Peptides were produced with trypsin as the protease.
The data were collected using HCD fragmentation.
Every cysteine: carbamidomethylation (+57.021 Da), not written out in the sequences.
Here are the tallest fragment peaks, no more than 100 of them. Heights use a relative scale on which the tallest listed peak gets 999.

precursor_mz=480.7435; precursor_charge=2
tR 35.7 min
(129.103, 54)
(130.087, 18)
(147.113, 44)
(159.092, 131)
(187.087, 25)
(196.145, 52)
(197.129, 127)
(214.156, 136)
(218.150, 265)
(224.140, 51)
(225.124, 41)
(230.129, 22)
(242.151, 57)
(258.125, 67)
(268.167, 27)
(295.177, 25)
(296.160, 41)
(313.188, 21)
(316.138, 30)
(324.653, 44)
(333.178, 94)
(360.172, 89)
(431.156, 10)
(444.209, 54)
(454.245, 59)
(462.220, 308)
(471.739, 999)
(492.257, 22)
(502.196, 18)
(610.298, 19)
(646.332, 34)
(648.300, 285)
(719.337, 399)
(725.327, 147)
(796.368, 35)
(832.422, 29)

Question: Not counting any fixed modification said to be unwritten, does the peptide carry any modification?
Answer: No reportable modification.

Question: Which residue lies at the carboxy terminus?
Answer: K, that is, lysine.

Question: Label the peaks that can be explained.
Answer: 147.113 y1 | 218.150 y2 | 333.178 y3 | 462.220 y4 | 648.300 y5 | 324.653 y5++ | 719.337 y6 | 360.172 y6++ | 832.422 y7 | 242.151 b2 | 313.188 b3 | 129.103 y1-H2O | 130.087 y1-NH3 | 444.209 y4-H2O | 316.138 y5-NH3++ | 224.140 b2-H2O | 225.124 b2-NH3 | 295.177 b3-H2O | 296.160 b3-NH3 | 610.298 b5-H2O | 725.327 b6-H2O | 796.368 b7-H2O | 214.156 a2 | 471.739 p-H2O++ | 230.129 AW-CO internal | 258.125 AW internal | 431.156 WED internal | 502.196 AWED internal | 159.092 imm(W)

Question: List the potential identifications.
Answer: QLAWEDAK
Probability: 0.99

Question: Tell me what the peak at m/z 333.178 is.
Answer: The peak at m/z 333.178 belongs to y3, i.e. the last 3 residues (DAK), charge 1+.